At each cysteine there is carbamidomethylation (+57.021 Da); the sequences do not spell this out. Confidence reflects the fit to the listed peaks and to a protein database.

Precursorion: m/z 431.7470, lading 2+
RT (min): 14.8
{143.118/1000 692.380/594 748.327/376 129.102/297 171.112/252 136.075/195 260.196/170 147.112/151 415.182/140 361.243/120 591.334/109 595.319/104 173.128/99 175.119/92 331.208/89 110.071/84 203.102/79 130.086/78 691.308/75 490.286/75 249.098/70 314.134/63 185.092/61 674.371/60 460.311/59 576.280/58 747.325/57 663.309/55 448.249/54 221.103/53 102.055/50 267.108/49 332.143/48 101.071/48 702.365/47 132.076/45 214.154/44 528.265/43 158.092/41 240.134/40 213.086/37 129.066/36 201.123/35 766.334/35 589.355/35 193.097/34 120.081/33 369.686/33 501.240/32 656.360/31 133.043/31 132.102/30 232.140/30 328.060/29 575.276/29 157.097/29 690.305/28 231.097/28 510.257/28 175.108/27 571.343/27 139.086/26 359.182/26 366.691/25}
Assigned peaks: 147.112 y1 +K, 260.196 y2 +I, 361.243 y3 +T, 490.286 y4 +E, 591.334 y5 +T, 692.380 y6 +T, 171.112 b2 +AV, 129.102 y1-H2O, 130.086 y1-NH3, 674.371 y6-H2O, 143.118 a2, 173.128 int VT-CO, 175.108 int TT-CO, 185.092 int TT-H2O, 201.123 int VT, 203.102 int TT, 213.086 int TE-H2O, 231.097 int TE, 314.134 int TTE-H2O, 332.143 int TTE, 102.055 immonium E
ID: AVTTETIK
Est. probability: 0.99
Could also be: none found
Chemical formula: C37H67N9O14; Calculated mass: 861.4807 Da; Precursor mass error: -1.5 ppm; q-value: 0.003; Measured neutral mass: 861.479 Da

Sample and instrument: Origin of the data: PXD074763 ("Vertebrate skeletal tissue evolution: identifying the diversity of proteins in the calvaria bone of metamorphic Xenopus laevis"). Taxon: Xenopus laevis. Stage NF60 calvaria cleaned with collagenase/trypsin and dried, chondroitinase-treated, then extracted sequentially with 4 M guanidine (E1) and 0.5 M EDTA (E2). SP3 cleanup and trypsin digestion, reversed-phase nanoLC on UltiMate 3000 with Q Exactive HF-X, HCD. Recorded for this sample: material: calvaria bone (frontoparietal); time: stage NF60 (metamorphic tadpole). Peptides were generated by digestion with trypsin. Fragmentation by HCD; spectra measured on Q Exactive HF-X.